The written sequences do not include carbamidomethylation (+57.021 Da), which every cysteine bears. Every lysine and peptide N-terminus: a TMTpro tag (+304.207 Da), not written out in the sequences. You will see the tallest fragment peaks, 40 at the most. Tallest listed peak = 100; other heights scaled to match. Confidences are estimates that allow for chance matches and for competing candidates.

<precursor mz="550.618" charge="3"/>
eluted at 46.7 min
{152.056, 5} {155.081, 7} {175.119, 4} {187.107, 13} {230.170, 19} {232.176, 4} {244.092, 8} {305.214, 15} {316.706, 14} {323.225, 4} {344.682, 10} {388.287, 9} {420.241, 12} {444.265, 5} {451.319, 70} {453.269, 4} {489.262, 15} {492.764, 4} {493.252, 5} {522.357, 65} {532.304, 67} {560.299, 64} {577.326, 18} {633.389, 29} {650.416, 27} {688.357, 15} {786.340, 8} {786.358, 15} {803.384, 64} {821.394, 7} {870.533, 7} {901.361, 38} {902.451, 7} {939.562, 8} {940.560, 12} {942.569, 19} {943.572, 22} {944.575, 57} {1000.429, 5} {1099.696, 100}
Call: DS(ph)AQDVQAK
Reliability: 99%
Modifications: phosphorylation on S2 | Formula: C54[13C]14H115N14[15N]4O26P | Monoisotopic mass: 1648.8319 Da | Backbone bonds with an ion: 7 of 8 | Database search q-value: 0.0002 | From protein: Protein flightless-1 homolog (Flii, Q9JJ28) | Location: 435-443 | Taxon: Mus musculus | Order not shown by the fragments: A3-Q4
Annotated peaks:
{152.056, 5}(?) {155.081, 7}(?) {175.119, 4}(?) {187.107, 13}(?) {230.170, 19}(?) {232.176, 4}(?) {244.092, 8}(int. QD) {305.214, 15}(intact tag) {316.706, 14}(?) {323.225, 4}(?) {344.682, 10}(?) {388.287, 9}(?) {420.241, 12}(b1) {444.265, 5}(?) {451.319, 70}(y1) {453.269, 4}(?) {489.262, 15}(b2-H3PO4) {492.764, 4}(?) {493.252, 5}(?) {522.357, 65}(y2) {532.304, 67}(y7^2) {560.299, 64}(b3-H3PO4) {577.326, 18}(?) {633.389, 29}(y3-NH3) {650.416, 27}(y3) {688.357, 15}(b4-H3PO4) {786.340, 8}(b4) {786.358, 15}(?) {803.384, 64}(b5-H3PO4) {821.394, 7}(?) {870.533, 7}(?) {901.361, 38}(b5) {902.451, 7}(b6-H3PO4) {939.562, 8}(?) {940.560, 12}(?) {942.569, 19}(?) {943.572, 22}(?) {944.575, 57}(?) {1000.429, 5}(b6) {1099.696, 100}(?)

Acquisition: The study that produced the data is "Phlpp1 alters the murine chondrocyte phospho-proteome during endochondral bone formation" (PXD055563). Sample origin: Mus musculus. Recorded for this sample: material: chondrocytes; extract: phosphopeptide enriched (Fe-NTA); fraction: 11. enzyme=trypsin. Instrument of acquisition: Orbitrap Fusion Lumos.